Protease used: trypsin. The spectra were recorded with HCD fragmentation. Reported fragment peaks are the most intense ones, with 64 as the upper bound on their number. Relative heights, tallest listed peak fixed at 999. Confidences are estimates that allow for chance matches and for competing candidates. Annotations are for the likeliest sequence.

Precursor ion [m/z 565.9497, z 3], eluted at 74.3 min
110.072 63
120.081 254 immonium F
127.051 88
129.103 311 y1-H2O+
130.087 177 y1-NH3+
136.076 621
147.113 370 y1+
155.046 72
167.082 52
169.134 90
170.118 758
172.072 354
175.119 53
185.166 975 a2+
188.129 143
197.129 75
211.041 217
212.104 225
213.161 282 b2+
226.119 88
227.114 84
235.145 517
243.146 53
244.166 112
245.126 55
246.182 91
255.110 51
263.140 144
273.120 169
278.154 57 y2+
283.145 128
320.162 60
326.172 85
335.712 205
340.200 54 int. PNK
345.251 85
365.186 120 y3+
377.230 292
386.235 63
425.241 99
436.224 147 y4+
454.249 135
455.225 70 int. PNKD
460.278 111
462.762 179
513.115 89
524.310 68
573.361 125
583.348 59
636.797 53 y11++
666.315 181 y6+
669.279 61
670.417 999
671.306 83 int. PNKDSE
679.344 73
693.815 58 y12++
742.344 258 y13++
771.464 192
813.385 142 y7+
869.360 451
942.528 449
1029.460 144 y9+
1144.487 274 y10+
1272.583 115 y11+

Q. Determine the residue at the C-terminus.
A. It is lysine (K).

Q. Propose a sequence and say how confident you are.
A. VLPNKDSEFTEASMK (99%)

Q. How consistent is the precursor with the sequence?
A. The expected m/z is 565.9468, making the error +5.1 ppm.